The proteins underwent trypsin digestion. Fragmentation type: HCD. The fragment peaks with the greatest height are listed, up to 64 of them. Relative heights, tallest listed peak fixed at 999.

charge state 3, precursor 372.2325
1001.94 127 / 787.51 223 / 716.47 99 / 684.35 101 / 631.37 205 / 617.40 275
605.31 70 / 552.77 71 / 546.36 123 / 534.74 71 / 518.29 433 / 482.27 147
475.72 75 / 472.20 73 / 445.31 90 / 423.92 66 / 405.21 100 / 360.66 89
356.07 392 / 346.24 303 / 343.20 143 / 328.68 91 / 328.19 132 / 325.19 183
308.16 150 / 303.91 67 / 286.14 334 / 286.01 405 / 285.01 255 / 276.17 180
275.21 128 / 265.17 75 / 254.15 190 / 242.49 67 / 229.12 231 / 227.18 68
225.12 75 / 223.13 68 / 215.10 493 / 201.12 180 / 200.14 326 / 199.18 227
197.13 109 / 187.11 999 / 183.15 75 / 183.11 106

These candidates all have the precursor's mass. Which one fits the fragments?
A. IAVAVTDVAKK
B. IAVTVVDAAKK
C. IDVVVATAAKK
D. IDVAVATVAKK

D; IDVAVATVAKK. Matched ions (b and y): 3 for A, 3 for B, 5 for C and 9 for D.

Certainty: 99%
Assignments: a2 (201.12); b2 (229.12); y2 (275.21); int(DVA) (286.14); b3 (328.19); int(AVAT) (343.20); y3 (346.24); y4 (445.31); y5 (546.36); y6 (617.40); y7 (716.47); y8 (787.51)